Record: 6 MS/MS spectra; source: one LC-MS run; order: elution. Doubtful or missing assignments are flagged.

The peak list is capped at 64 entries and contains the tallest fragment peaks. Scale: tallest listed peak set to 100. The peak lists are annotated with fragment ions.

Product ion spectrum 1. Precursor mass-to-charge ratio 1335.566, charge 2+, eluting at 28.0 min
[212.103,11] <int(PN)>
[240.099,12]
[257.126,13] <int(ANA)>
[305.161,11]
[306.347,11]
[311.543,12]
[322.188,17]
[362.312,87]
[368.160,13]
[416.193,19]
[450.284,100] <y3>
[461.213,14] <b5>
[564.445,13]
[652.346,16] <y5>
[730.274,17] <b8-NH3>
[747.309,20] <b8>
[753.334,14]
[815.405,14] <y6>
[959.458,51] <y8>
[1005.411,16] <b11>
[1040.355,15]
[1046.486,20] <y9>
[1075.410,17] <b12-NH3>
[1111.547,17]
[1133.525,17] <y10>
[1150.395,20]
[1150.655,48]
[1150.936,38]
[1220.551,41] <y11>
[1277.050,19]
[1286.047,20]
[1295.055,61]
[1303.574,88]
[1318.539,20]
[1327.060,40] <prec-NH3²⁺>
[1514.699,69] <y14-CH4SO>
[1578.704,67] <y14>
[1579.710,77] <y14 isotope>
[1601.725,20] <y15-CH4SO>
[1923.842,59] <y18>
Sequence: FGANANGN[+0.9840]GNSSPNM[+15.9949]SSSGSYSDFRK - fairly high, 85%; alternatively FGANAN[+0.9840]GNGNSSPNM[+15.9949]SSSGSYSDFRK - very low, 5%
Species: Dictyostelium discoideum

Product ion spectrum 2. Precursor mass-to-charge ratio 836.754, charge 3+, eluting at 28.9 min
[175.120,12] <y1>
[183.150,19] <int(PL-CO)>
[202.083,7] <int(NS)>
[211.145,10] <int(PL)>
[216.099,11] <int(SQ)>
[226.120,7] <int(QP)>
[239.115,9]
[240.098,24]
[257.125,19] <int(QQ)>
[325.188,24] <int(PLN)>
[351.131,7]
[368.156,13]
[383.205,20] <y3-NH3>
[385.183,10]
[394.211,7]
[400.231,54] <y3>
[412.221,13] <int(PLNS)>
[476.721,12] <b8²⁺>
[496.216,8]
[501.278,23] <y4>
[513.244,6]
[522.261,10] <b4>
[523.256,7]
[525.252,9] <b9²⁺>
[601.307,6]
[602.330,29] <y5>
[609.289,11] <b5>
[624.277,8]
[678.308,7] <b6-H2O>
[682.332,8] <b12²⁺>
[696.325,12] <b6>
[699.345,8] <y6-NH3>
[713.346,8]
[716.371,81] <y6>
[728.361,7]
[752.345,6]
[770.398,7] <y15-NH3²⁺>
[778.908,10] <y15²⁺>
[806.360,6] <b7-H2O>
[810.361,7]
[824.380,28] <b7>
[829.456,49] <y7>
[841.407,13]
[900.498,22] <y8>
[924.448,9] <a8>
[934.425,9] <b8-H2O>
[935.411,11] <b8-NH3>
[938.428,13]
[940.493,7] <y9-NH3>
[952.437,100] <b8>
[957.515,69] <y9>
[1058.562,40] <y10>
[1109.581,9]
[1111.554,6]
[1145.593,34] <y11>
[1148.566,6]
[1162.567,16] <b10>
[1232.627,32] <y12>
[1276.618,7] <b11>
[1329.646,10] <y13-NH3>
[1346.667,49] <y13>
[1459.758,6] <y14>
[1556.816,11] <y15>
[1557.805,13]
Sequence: KYSE[+14.0157]SSQQPLNSSTGAINTTPQR - medium, 75%; alternatively K[+14.0157]YSESSQQPLNSSTGAINTTPQR - very low, 15%
Positional isomers that this scan does not fully resolve.
Species: Dictyostelium discoideum

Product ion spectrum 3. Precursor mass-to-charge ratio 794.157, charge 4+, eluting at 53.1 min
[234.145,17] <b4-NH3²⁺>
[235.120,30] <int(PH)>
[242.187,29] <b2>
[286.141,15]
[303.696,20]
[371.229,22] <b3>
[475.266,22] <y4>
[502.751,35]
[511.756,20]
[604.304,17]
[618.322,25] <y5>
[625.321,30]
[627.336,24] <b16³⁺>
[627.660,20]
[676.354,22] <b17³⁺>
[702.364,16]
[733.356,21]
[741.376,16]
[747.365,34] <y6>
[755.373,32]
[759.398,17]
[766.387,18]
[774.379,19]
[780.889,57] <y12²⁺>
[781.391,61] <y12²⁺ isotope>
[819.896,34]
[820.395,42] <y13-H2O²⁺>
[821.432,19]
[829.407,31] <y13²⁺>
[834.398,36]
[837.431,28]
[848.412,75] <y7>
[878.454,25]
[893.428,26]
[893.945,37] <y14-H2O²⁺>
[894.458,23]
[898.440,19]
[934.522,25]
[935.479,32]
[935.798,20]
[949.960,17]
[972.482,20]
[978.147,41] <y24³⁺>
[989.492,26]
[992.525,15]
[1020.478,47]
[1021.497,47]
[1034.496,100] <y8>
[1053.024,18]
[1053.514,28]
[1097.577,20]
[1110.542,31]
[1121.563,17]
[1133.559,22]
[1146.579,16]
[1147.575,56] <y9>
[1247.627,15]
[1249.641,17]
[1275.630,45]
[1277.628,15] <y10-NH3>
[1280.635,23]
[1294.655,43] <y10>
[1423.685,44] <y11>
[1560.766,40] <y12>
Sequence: IKELESSRPVETFPHEFLWTEE[+14.0157]VNSR - very low, 20%; alternatively IKELESSRPVETFPHEFLWTE[+14.0157]EVNSR - very low, 15%; alternatively other - medium, 65%
Positional isomers that this scan does not fully resolve.

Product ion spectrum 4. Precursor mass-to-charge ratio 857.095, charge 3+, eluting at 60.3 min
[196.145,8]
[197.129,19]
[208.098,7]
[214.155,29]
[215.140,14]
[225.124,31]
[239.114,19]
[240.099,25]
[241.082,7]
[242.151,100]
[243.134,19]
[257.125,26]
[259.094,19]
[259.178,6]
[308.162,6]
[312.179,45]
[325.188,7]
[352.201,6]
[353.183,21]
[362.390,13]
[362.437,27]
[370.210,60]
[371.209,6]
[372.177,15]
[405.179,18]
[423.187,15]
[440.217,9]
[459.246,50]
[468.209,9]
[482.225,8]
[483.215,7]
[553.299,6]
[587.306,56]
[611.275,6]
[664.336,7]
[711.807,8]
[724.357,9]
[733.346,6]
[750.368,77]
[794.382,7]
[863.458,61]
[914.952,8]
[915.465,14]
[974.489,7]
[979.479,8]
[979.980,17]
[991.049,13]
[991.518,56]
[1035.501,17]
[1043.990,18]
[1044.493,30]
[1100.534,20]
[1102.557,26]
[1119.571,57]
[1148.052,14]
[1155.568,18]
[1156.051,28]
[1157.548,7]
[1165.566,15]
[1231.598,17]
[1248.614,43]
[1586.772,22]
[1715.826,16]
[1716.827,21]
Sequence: not identified

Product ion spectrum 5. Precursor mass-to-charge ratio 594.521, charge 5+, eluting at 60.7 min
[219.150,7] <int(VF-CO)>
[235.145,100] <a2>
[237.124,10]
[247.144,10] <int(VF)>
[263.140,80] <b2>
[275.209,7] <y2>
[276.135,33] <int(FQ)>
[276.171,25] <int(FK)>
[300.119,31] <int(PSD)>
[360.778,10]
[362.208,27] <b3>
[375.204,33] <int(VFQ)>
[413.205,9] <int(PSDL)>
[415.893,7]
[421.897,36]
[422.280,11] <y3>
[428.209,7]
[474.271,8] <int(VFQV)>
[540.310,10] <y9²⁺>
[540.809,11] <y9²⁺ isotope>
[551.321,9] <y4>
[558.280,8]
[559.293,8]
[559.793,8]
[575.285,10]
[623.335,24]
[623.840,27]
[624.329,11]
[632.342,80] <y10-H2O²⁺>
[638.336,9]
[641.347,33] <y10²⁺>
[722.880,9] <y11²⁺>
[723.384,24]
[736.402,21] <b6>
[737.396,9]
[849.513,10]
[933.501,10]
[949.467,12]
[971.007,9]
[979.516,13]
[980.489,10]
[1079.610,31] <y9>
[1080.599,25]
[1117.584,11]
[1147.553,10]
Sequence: VYVFQVFKPSDLTYW[+15.9949]TEGLKEFKK - low, 40%; alternatively other - low, 60%

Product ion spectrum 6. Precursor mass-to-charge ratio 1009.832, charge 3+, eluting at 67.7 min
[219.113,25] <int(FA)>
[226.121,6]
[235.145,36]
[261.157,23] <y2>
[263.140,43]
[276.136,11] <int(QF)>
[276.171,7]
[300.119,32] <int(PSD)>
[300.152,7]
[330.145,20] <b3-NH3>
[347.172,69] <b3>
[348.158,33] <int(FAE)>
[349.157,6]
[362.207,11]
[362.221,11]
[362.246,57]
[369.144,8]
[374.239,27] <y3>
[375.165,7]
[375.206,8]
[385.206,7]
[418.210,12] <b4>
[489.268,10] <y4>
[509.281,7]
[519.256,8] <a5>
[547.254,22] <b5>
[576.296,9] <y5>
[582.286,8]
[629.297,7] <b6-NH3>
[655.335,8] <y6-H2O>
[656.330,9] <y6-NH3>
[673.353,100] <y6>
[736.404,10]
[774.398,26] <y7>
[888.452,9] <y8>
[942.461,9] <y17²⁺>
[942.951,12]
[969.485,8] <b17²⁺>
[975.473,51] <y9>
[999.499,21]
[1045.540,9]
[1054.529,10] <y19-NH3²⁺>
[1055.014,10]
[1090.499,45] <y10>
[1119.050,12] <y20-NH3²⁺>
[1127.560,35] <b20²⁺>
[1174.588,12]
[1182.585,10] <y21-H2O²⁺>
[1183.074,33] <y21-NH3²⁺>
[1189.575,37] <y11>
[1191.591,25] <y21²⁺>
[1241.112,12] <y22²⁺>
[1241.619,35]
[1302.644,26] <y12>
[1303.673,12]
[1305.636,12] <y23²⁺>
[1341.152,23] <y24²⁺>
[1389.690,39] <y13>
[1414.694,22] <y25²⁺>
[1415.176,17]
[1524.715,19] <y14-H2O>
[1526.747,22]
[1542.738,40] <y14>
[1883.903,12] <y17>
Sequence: AQFAEVQEQLNQVH[+15.9949]SLVDSNTPSDLNK - medium, 70%; alternatively other - very low, 30%

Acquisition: Species: Dictyostelium discoideum. Cleavage enzyme: trypsin. The instrument in this experiment was Q Exactive; ions were fragmented by HCD.